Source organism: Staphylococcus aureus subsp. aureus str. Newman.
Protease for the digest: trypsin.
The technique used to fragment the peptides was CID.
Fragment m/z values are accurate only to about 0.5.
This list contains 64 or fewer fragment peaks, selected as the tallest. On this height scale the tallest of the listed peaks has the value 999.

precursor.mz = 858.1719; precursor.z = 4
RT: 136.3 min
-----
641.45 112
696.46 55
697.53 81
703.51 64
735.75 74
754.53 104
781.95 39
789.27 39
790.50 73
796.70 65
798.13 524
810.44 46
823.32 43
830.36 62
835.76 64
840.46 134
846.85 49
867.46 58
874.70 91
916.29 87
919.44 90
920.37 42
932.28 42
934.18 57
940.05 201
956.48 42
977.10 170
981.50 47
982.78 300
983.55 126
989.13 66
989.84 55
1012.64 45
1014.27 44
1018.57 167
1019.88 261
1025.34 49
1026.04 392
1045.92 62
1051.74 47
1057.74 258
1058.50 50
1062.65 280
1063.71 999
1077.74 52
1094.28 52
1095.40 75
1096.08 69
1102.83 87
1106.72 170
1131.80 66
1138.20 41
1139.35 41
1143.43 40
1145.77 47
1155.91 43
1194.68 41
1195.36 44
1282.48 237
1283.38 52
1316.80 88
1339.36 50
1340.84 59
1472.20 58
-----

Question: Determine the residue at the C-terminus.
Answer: K = lysine.

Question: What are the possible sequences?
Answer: LELEEANDKLANINDKLDDMYDLIEHEVK
Match confidence: near certain

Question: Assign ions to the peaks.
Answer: y8 or y25^3 at 982.78 | b27^3 at 1062.65 | b22^2 at 1282.48 | y5 at 641.45 | y6 at 754.53 | y14^2 at 874.70 | y18^2 at 1102.83 | y17^3 at 697.53 | y16^2 at 989.13 | b12 at 1340.84 | y7 at 867.46 | b19^2 at 1077.74 | y9 at 1145.77 | y15^2 at 932.28 | y20^2 at 1194.68 | y19^2 at 1138.20